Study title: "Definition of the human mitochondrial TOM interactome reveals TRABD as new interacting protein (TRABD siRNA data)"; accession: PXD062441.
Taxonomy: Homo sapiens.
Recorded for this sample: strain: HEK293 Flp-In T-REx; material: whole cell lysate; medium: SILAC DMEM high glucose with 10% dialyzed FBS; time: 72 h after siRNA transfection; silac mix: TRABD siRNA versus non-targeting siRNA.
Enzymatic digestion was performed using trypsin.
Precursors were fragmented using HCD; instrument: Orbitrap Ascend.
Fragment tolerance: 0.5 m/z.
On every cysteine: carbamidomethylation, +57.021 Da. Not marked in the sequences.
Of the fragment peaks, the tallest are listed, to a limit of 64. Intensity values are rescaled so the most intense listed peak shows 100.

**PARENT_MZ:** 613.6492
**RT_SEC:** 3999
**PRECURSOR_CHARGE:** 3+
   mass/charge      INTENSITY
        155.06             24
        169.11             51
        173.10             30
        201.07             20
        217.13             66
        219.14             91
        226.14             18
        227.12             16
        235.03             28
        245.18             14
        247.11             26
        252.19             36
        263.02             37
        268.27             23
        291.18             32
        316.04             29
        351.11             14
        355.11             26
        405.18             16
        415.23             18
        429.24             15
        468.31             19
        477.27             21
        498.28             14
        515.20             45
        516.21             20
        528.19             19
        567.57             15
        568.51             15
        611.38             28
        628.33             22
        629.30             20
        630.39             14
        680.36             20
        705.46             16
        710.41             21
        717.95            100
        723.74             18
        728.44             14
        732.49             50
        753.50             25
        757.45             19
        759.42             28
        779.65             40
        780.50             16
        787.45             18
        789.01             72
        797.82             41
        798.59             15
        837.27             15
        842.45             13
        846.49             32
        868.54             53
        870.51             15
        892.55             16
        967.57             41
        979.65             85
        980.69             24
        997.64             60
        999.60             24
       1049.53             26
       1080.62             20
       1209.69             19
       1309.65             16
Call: LMCPQEIVDYIADK[Label:13C(6)15N(2)]K[Label:13C(6)15N(2)]
Posterior probability: 0.99
Runners-up: none
Chemical formula: C68[13C]12H131N15[15N]4O25S2; Error: -1.7 ppm; Explained intensity: 22%; Source protein: Acyl carrier protein, mitochondrial (NDUFAB1, O14561); Taxon: Homo sapiens; Order taken from the database: L1-M2, P4-Q5, Y10-I11, A12-D13
Peak annotations: 217.13 -> a2; 868.54 -> y7; 967.57 -> y8; 797.82 -> y13++; 291.18 -> y2; 759.42 -> b6; 753.50 -> y6; 155.06 -> y1; 477.27 -> y4; 1080.62 -> y9; 1209.69 -> y10; 405.18 -> b3; 245.18 -> b2